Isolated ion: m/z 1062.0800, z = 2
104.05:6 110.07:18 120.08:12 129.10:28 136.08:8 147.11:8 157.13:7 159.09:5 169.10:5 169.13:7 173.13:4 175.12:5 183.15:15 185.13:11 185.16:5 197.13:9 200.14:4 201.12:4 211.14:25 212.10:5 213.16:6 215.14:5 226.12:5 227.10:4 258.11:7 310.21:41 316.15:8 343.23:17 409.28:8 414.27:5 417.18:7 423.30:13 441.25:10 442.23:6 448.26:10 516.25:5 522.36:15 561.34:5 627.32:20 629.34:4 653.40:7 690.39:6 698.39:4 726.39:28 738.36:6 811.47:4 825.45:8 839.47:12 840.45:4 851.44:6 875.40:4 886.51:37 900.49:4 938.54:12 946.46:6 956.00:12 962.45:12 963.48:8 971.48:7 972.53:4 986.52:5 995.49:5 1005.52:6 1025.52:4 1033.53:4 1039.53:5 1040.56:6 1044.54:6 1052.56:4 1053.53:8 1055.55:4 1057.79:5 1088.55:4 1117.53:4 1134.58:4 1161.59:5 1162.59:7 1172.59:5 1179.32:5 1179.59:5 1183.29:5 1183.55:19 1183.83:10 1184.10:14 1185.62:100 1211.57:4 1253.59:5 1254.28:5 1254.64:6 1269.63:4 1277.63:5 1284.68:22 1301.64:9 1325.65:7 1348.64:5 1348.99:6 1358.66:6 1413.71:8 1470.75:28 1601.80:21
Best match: VLPLVMGEVPSDPVEILGMK
Estimated confidence: 99%
Other candidates: none found
Modified residues: none
Formula: C96H163N21O28S2
Theoretical neutral mass: 2122.1418 Da
Precursor mass error: +1.7 ppm
Explained intensity: 46%
Residues whose order the peaks leave open: V1-L2, S11-D12, P13-V14, L17-M19
Explained peaks: [(1185.62, "y11"), (310.21, "b3"), (886.51, "y8"), (1470.75, "y14"), (129.10, "y1-H2O"), (1284.68, "y12"), (1601.80, "y15"), (627.32, "internal PLVMGE"), (522.36, "b5"), (423.30, "b4"), (956.00, "y18^2"), (938.54, "b9"), (839.47, "b8"), (441.25, "internal PLVM"), (448.26, "y4"), (1413.71, "y13"), (147.11, "y1"), (653.40, "b6"), (417.18, "internal VMGE"), (213.16, "b2"), (104.05, "immonium M"), (690.39, "y6"), (561.34, "y5"), (185.16, "a2"), (1088.55, "y10"), (811.47, "a8")]

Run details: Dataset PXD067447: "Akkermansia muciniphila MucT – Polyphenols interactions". organism=Akkermansia muciniphila ATCC BAA-835. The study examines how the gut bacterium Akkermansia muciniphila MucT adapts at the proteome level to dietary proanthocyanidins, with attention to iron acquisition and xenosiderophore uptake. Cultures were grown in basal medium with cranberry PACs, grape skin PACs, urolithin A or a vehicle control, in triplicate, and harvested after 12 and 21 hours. Sample details: strain: MucT (ATCC BAA-835); material: cells; medium: basal medium; treatment: vehicle control; time: 21 h. Peptides were produced with trypsin as the protease. Instrument and fragmentation method: Orbitrap Exploris 480, HCD.